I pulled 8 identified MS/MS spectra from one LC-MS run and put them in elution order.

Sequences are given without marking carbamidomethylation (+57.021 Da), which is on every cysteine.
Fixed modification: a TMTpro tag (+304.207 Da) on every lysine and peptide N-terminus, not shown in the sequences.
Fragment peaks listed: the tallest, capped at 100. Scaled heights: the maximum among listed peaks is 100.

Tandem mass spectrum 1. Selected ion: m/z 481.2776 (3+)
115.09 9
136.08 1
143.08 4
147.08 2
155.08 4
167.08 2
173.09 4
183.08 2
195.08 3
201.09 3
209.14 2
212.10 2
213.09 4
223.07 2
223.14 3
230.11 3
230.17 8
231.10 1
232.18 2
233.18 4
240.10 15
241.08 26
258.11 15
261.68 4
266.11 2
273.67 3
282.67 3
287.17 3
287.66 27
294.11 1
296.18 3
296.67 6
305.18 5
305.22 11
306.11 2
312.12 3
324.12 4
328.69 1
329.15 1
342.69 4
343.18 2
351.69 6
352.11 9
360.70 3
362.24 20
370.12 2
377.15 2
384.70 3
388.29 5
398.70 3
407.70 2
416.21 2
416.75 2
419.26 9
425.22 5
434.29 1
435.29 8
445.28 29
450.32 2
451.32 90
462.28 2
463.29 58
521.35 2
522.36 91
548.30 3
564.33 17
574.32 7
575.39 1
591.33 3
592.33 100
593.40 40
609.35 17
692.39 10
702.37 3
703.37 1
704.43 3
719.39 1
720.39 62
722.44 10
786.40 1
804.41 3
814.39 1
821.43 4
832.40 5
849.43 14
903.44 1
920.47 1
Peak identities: y(1) +K 451.32 | y(2) +A 522.36 | y(2)++ 261.68 | y(3) +A 593.40 | y(4) +E 722.44 | b(1) +G 362.24 | b(2) +T 463.29 | b(3) +E 592.33 | b(4) +Q 720.39 | b(5) +E 849.43 | b(6) +A 920.47 | y(1)-NH3 434.29 | y(3)-H2O 575.39 | y(4)-H2O 704.43 | y(5)-H2O++ 416.75 | b(2)-H2O 445.28 | b(3)-H2O 574.32 | b(4)-H2O 702.37 | b(4)-NH3 703.37 | b(5)-NH3 832.40 | b(6)-NH3 903.44 | a(2) 435.29 | a(3) 564.33 | a(4) 692.39 | a(5) 821.43 | internal AA-CO 115.09 | internal AA 143.08 | internal EA-CO 173.09 | internal EA-H2O 183.08 | internal EA 201.09 | internal TE-H2O 213.09 | internal EQ-CO 230.11 | internal TE 231.10 | internal EQ-H2O 240.10 | internal EQ 258.11 | internal QEA 329.15 | tag ion 305.22
Sequence: GTEQEAAK (confidence 0.99)

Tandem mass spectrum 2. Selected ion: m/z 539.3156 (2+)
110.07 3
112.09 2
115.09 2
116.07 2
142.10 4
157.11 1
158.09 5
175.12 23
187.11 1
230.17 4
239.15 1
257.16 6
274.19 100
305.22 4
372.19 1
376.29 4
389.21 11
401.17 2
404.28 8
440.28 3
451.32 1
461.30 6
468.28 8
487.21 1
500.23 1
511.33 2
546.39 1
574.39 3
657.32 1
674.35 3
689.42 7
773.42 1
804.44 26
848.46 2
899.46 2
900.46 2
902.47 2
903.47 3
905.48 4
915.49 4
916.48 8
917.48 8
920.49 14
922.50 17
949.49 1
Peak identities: y(1) +R 175.12 | y(2) +V 274.19 | y(3) +D 389.21 | y(6) +GID 674.35 | b(1) +V 404.28 | b(2) +G 461.30 | b(3) +I 574.39 | b(4) +D 689.42 | b(5) +D 804.44 | y(1)-H2O 157.11 | y(1)-NH3 158.09 | y(2)-NH3 257.16 | y(3)-NH3 372.19 | y(4)-NH3 487.21 | y(6)-NH3 657.32 | a(1) 376.29 | a(3) 546.39 | internal GIDD 401.17 | imm R-NH3 112.09 | tag ion 305.22
Sequence: VGIDDVR (confidence 0.99)

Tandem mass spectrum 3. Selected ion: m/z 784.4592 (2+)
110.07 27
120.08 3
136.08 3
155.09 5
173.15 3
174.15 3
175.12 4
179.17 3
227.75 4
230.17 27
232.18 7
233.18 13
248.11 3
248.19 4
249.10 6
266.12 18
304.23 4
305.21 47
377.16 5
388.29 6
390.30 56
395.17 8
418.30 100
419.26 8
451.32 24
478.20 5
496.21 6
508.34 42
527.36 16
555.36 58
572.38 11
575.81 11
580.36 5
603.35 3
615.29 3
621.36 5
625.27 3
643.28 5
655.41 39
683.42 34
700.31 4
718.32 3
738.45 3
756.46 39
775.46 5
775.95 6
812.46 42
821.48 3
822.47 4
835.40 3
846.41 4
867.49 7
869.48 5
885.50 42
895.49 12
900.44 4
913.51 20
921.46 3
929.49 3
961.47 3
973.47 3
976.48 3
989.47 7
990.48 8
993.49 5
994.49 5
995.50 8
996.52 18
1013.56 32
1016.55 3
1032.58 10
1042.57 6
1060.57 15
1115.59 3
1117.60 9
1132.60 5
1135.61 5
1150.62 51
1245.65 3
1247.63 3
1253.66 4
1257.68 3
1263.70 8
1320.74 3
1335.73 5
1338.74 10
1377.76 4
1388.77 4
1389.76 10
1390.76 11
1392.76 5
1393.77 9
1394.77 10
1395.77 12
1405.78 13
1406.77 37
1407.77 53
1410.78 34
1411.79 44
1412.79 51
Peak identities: y(1) +K 451.32 | y(2) +G 508.34 | y(3) +F 655.41 | y(4) +T 756.46 | y(5) +E 885.50 | y(6) +Q 1013.56 | y(7) +H 1150.62 | y(7)++ 575.81 | b(1) +I 418.30 | b(2) +H 555.36 | b(3) +Q 683.42 | b(4) +E 812.46 | b(5) +T 913.51 | b(6) +F 1060.57 | b(7) +G 1117.60 | y(4)-H2O 738.45 | y(5)-H2O 867.49 | b(5)-H2O 895.49 | b(6)-H2O 1042.57 | a(1) 390.30 | a(2) 527.36 | a(6) 1032.58 | precursor-H2O++ 775.46 | precursor-NH3++ 775.95 | internal HQ 266.12 | internal HQE-H2O 377.16 | internal HQE 395.17 | internal HQET 496.21 | imm H 110.07 | imm F 120.08 | tag ion 305.21
Sequence: IHQETFGK (confidence 0.99)

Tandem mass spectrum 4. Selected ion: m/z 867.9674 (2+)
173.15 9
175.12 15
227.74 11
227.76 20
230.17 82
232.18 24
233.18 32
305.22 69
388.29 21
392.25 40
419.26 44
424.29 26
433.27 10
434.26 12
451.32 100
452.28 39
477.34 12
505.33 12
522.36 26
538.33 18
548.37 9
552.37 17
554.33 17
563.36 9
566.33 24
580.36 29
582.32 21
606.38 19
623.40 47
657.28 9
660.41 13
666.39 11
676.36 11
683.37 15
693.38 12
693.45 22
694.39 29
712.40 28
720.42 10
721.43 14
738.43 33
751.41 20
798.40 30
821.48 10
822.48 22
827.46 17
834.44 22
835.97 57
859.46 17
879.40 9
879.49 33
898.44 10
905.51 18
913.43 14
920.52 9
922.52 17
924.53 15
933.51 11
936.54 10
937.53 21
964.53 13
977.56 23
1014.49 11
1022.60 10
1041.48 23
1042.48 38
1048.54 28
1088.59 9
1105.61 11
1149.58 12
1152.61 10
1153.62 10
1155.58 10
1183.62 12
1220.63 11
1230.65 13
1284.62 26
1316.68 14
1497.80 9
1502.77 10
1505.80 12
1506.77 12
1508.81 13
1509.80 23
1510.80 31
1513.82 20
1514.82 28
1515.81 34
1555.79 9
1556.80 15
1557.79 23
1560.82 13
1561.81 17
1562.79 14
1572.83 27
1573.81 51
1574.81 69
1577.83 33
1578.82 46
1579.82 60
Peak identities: y(1) +K 451.32 | y(2) +A 522.36 | y(3) +T 623.40 | y(4) +D 738.43 | y(5)++ +V 419.26 | b(1) +F 452.28 | b(2) +N 566.33 | b(3) +Q 694.39 | b(4) +G 751.41 | b(5) +M(+15.99) 898.44 | b(9) 1284.62 | y(2)-NH3 505.33 | y(3)-NH3 606.38 | y(4)-H2O 720.42 | y(7)-CH4SO 977.56 | y(8)-CH4SO 1105.61 | b(5)-CH4SO 834.44 | b(6)-CH4SO 933.51 | b(7)-CH4SO 1048.54 | b(8)-CH4SO 1149.58 | b(9)-CH4SO 1220.63 | a(1) 424.29 | a(2) 538.33 | a(3) 666.39 | precursor-CH4SO++ 835.97 | precursor-NH3++ 859.46 | tag ion 305.22
Sequence: FNQGM(+15.99)VDTAK (confidence 0.99)

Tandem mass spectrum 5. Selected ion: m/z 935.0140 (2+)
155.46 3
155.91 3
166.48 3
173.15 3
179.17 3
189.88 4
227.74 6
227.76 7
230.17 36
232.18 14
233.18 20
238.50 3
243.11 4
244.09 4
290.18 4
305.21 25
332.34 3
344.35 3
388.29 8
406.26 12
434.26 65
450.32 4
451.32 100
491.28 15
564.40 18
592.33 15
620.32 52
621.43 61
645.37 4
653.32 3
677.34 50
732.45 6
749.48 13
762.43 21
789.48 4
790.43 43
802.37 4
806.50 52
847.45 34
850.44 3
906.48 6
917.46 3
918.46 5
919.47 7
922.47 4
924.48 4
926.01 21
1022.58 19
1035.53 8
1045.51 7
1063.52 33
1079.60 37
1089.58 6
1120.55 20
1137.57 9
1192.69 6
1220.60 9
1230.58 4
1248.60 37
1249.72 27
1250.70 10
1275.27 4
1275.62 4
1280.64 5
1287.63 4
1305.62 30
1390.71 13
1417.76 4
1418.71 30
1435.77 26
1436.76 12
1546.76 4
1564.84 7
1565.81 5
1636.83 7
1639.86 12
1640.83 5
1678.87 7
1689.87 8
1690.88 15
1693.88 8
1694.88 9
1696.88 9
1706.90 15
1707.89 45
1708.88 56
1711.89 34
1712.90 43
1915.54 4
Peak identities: y(1) +K 451.32 | y(2) +I 564.40 | y(3) +G 621.43 | y(4) +Q 749.48 | y(5) +G 806.50 | y(7) +SE 1022.58 | y(8) +G 1079.60 | y(9) +L 1192.69 | y(12) +GEG 1435.77 | b(1) +E 434.26 | b(2) +G 491.28 | b(3) +E 620.32 | b(4) +G 677.34 | b(5) +L 790.43 | b(6) +G 847.45 | b(8) +SE 1063.52 | b(9) +G 1120.55 | b(10) +Q 1248.60 | b(11) +G 1305.62 | b(12) +I 1418.71 | y(4)-NH3 732.45 | y(5)-NH3 789.48 | y(12)-H2O 1417.76 | b(8)-H2O 1045.51 | b(10)-H2O 1230.58 | a(1) 406.26 | a(3) 592.33 | a(5) 762.43 | a(8) 1035.53 | a(10) 1220.60 | a(12) 1390.71 | precursor-H2O++ 926.01 | internal GQG 243.11 | internal GEG 244.09 | tag ion 305.21
Sequence: EGEGLGSEGQGIK (confidence 0.99)

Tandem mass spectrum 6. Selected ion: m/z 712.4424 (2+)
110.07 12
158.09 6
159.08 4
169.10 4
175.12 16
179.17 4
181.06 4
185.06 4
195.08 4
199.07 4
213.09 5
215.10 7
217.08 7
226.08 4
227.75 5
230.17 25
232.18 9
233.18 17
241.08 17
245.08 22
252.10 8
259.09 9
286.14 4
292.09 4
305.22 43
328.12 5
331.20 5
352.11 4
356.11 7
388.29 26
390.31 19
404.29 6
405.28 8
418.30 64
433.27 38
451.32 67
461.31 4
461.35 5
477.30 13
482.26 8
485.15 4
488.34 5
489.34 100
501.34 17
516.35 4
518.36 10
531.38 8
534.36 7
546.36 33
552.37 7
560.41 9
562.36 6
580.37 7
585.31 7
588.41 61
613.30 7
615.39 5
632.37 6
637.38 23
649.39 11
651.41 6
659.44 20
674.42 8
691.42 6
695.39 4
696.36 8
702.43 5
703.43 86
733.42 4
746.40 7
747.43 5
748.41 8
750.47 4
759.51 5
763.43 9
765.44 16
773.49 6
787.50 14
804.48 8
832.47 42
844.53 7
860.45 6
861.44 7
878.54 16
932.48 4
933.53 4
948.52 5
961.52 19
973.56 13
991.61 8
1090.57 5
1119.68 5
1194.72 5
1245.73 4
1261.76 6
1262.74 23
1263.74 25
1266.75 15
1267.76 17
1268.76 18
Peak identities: y(1) +K 451.32 | y(2) +E 580.37 | y(3) +G 637.38 | y(4) +Q 765.44 | y(5) +L 878.54 | y(6) +I 991.61 | b(1) +Q 433.27 | b(2) +I 546.36 | b(3) +L 659.44 | b(4) +Q 787.50 | b(5) +G 844.53 | b(6) +E 973.56 | y(2)-H2O 562.36 | y(4)-H2O 747.43 | y(4)-NH3 748.41 | a(1) 405.28 | a(2) 518.36 | precursor-H2O++ 703.43 | tag ion 305.22
Sequence: QILQGEK (confidence 0.98)

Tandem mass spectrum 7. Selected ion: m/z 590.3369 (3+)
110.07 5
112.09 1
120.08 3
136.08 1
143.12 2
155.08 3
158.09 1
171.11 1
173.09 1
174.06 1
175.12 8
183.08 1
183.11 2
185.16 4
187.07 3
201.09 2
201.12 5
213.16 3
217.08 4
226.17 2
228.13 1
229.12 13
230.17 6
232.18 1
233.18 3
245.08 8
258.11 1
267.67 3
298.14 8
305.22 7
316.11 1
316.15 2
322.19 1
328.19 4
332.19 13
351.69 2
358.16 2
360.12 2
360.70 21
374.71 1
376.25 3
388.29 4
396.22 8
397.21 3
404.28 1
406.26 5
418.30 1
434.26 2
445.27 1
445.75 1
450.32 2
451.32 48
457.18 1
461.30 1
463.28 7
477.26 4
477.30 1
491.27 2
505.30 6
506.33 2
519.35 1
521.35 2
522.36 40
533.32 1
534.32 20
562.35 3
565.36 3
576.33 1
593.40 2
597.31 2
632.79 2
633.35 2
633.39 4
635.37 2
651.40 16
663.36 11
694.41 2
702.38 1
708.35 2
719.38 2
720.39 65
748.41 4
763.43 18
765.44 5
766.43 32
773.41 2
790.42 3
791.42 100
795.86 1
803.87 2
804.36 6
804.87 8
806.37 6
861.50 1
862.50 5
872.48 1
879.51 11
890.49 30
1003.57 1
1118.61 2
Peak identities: y(1) +K 451.32 | y(1)++ 226.17 | y(2) +A 522.36 | y(3) +E 651.40 | y(4) +D 766.43 | y(5) +L 879.51 | b(1) +T 406.26 | b(2) +G 463.28 | b(3) +A 534.32 | b(4) +E 663.36 | b(5) +G 720.39 | b(6) +A 791.42 | b(7) +V 890.49 | b(8) +L 1003.57 | b(9) +D 1118.61 | y(3)-H2O 633.39 | y(4)-H2O 748.41 | y(4)-H2O++ 374.71 | y(5)-H2O 861.50 | b(2)-H2O 445.27 | b(5)-H2O 702.38 | b(6)-H2O 773.41 | b(7)-H2O 872.48 | a(4) 635.37 | a(6) 763.43 | a(7) 862.50 | internal AV-CO 143.12 | internal AV 171.11 | internal AE-CO 173.09 | internal AE-H2O 183.08 | internal VL-CO 185.16 | internal EG 187.07 | internal AE 201.09 | internal LD-CO 201.12 | internal VL 213.16 | internal DE-CO 217.08 | internal GAV 228.13 | internal LD 229.12 | internal DE 245.08 | internal GAE 258.11 | internal DEA 316.11 | internal VLD 328.19 | internal LDE 358.16 | tag ion 305.22
Sequence: TGAEGAVLDEAK (confidence 0.99)

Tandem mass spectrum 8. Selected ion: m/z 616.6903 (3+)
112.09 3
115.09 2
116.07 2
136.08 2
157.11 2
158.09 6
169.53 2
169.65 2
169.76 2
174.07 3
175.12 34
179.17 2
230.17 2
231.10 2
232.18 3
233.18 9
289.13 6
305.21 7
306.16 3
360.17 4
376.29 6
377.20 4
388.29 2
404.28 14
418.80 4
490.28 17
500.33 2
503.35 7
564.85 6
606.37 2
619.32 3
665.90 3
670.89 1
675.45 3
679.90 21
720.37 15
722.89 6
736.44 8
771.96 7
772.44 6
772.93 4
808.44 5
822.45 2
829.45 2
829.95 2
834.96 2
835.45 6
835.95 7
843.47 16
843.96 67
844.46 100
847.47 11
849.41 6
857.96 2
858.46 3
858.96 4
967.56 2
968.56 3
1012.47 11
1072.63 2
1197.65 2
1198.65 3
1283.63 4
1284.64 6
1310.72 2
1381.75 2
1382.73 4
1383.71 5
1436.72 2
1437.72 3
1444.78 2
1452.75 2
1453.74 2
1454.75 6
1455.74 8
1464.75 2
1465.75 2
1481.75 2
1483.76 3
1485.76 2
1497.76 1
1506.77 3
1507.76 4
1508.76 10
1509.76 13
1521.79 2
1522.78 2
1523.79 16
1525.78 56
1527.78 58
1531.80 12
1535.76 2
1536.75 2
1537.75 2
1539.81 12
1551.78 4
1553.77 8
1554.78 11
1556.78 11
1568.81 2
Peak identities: y(1) +R 175.12 | y(2) +M 306.16 | y(3) +A 377.20 | y(4) +L 490.28 | y(5) +E 619.32 | y(6) +T 720.37 | y(7) +E 849.41 | y(8) +Y 1012.47 | y(9) +K 1444.78 | y(9)++ 722.89 | b(1) +V 404.28 | b(2)++ +K 418.80 | b(3)++ +Y 500.33 | b(4)++ +E 564.85 | b(6)++ +TE 679.90 | b(7)++ +L 736.44 | b(8)++ +A 771.96 | y(1)-H2O 157.11 | y(1)-NH3 158.09 | y(2)-NH3 289.13 | y(3)-NH3 360.17 | b(5)-H2O++ 606.37 | b(6)-H2O++ 670.89 | a(1) 376.29 | imm R-NH3 112.09 | imm Y 136.08 | tag ion 305.21
Sequence: VKYETELAMR (confidence 0.99)

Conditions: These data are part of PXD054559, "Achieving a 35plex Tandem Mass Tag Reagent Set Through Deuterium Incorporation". The sample was prepared from Homo sapiens. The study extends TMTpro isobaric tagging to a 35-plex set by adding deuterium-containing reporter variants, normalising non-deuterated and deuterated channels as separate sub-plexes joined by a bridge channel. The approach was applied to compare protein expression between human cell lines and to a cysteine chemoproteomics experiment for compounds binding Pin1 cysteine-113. Conditions of this sample: material: cells. For digestion, trypsin was used. Precursor fragmentation: HCD.